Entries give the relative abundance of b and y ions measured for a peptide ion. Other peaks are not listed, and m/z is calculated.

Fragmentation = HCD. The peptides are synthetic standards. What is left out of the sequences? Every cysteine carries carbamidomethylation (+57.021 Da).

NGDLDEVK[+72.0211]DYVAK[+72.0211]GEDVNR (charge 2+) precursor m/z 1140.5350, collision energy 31
172.072;4 [b2+]
175.119;36 [y1+]
287.099;2 [b3+]
289.162;11 [y2+]
388.230;26 [y3+]
503.257;27 [y4+]
611.267;3 [b10++]
632.300;10 [y5+]
689.321;100 [y6+]
796.378;2 [b13++]
818.912;5 [y13++]
824.889;38 [b14++]
883.434;1 [y14++]
889.437;47 [y7+]
943.437;2 [b8+]
960.474;95 [y8+]
1053.479;9 [b18++]
1059.543;50 [y9+]
1222.606;24 [y10+]
1337.633;51 [y11+]
1537.749;43 [y12+]
1636.818;6 [y13+]
1765.860;3 [y14+]

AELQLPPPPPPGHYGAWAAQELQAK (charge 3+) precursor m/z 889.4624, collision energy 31
147.113;16 [y1+]
201.087;30 [b2+]
218.150;10 [y2+]
314.171;46 [b3+]
346.208;10 [y3+]
358.701;3 [y6++]
442.230;31 [b4+]
459.293;15 [y4+]
555.314;34 [b5+]
666.359;2 [b13++]
716.394;9 [y6+]
736.868;5 [y13++]
765.378;16 [y14++]
787.431;7 [y7+]
858.468;6 [y8+]
862.431;44 [y16++]
910.958;26 [y17++]
959.484;100 [y18++]
1008.010;24 [y19++]
1044.547;3 [y9+]
1056.537;77 [y20++]
1104.547;3 [b21++]
1172.606;2 [y11+]
1494.774;3 [b14+]
1551.795;5 [b15+]
1723.855;2 [y16+]
1820.908;2 [y17+]
1917.961;2 [y18+]

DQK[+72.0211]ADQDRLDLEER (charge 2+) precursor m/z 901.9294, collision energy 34
175.119;75 [y1+]
244.093;14 [b2+]
304.162;69 [y2+]
444.209;32 [b3+]
465.754;28 [y7++]
546.288;73 [y4+]
587.297;100 [y9++]
774.399;12 [y6+]
844.416;97 [y13++]
930.500;11 [y7+]
1257.571;55 [b10+]
1499.697;37 [b12+]
1628.740;22 [b13+]

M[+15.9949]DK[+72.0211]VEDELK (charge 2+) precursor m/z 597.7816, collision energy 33
147.113;78 [y1+]
260.197;100 [y2+]
263.070;13 [b2+]
346.152;17 [b5++]
389.239;6 [y3+]
463.186;22 [b3+]
504.266;44 [y4+]
633.309;28 [y5+]
732.377;22 [y6+]
932.494;10 [y7+]
1047.520;6 [y8+]

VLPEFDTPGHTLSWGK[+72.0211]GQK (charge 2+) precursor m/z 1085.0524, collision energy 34
147.113;15 [y1+]
213.160;10 [b2+]
332.193;24 [y3+]
532.309;15 [y4+]
589.330;30 [y5+]
684.357;23 [y12++]
734.881;11 [y13++]
775.410;20 [y6+]
862.442;46 [y7+]
865.928;17 [y15++]
975.526;25 [y8+]
978.976;66 [y17++]
1076.573;32 [y9+]
1093.531;7 [b10+]
1213.632;15 [y10+]
1270.654;16 [y11+]
1367.707;100 [y12+]
1468.754;16 [y13+]
1583.781;11 [y14+]

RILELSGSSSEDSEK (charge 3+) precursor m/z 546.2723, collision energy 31
147.113;30 [y1+]
192.142;2 [b3++]
256.663;4 [b4++]
270.192;5 [b2+]
313.205;1 [b5++]
356.721;7 [b6++]
363.187;13 [y3+]
383.277;13 [b3+]
385.232;1 [b7++]
391.164;3 [y7++]
472.264;2 [b9++]
478.214;17 [y4+]
506.707;1 [y10++]
512.319;100 [b4+]
607.257;14 [y5+]
625.403;57 [b5+]
694.289;33 [y6+]
712.435;16 [b6+]
769.457;28 [b7+]
781.321;39 [y7+]
856.489;7 [b8+]
868.353;14 [y8+]
925.375;36 [y9+]
943.521;3 [b9+]
1012.407;11 [y10+]

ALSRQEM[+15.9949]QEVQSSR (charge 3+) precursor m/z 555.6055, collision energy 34
175.119;20 [y1+]
185.128;25 [b2+]
262.151;12 [y2+]
288.659;4 [y5++]
349.183;39 [y3+]
416.703;8 [b7++]
428.262;6 [b4+]
477.242;84 [y4+]
480.732;6 [b8++]
545.253;5 [b9++]
576.310;100 [y5+]
685.363;37 [b6+]
705.353;42 [y6+]
740.844;70 [y12++]
797.386;8 [y13++]
832.398;31 [b7+]
833.411;38 [y7+]
960.457;7 [b8+]
1089.499;9 [b9+]

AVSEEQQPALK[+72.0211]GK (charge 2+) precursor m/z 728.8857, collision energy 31
147.113;5 [y1+]
171.113;32 [b2+]
204.134;41 [y2+]
343.216;1 [y6++]
387.187;10 [b4+]
404.250;34 [y3+]
471.274;1 [y8++]
516.230;7 [b5+]
517.334;13 [y4+]
535.796;1 [y9++]
588.372;4 [y5+]
600.317;1 [y10++]
627.322;1 [b11++]
643.833;1 [y11++]
644.289;6 [b6+]
685.424;100 [y6+]
693.367;1 [y12++]
772.347;5 [b7+]
813.483;11 [y7+]
869.400;1 [b8+]
940.437;1 [b9+]
941.541;8 [y8+]
1070.584;10 [y9+]
1199.627;4 [y10+]
1253.637;1 [b11+]
1286.659;12 [y11+]

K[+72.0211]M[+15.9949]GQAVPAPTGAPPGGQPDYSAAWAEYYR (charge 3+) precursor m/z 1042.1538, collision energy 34
175.119;22 [y1+]
338.182;4 [y2+]
501.246;4 [y3+]
630.288;5 [y4+]
701.325;13 [y5+]
703.344;3 [b6+]
887.405;13 [y6+]
915.908;8 [y16++]
958.442;8 [y7+]
964.434;100 [y17++]
1029.479;8 [y8+]
1116.511;15 [y9+]
1279.574;14 [y10+]
1491.654;42 [y12+]
1676.734;5 [y14+]
1830.808;8 [y16+]
1927.861;8 [y17+]

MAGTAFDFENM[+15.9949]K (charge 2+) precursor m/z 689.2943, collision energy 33
147.113;48 [y1+]
203.085;100 [b2+]
260.106;49 [b3+]
294.148;33 [y2+]
361.154;21 [b4+]
408.191;57 [y3+]
537.234;31 [y4+]
684.302;58 [y5+]
799.329;65 [y6+]
946.398;72 [y7+]
1017.435;46 [y8+]
1175.504;39 [y10+]
1246.541;24 [y11+]

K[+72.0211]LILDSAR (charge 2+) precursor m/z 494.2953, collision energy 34
175.119;8 [y1+]
246.156;1 [y2+]
314.207;23 [b2+]
333.188;28 [y3+]
427.292;11 [b3+]
448.215;18 [y4+]
561.299;46 [y5+]
674.383;100 [y6+]
787.467;32 [y7+]

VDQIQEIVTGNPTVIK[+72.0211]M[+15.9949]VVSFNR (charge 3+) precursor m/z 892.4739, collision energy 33
175.119;31 [y1+]
215.103;11 [b2+]
289.162;16 [y2+]
343.161;67 [b3+]
436.230;25 [y3+]
456.245;18 [b4+]
523.262;100 [y4+]
534.779;10 [y8++]
584.304;12 [b5+]
591.321;5 [y9++]
622.331;48 [y5+]
640.855;3 [y10++]
713.346;31 [b6+]
721.399;39 [y6+]
739.905;13 [y12++]
826.430;27 [b7+]
868.435;43 [y7+]
925.496;19 [y16++]
925.499;19 [b8+]
1026.547;6 [b9+]
1027.546;3 [b18++]
1068.551;52 [y8+]
1120.596;3 [b20++]
1181.635;60 [y9+]
1197.611;11 [b11+]
1280.703;22 [y10+]
1381.751;6 [y11+]
1478.804;23 [y12+]
1649.868;4 [y14+]

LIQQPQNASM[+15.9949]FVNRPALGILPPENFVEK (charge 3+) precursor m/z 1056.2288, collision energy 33
147.113;16 [y1+]
227.175;24 [b2+]
355.234;25 [b3+]
480.245;10 [y8++]
862.430;12 [y7+]
959.483;100 [y8+]
1072.567;15 [y9+]
1173.120;9 [y21++]
1342.697;38 [y24++]
1373.688;30 [b12+]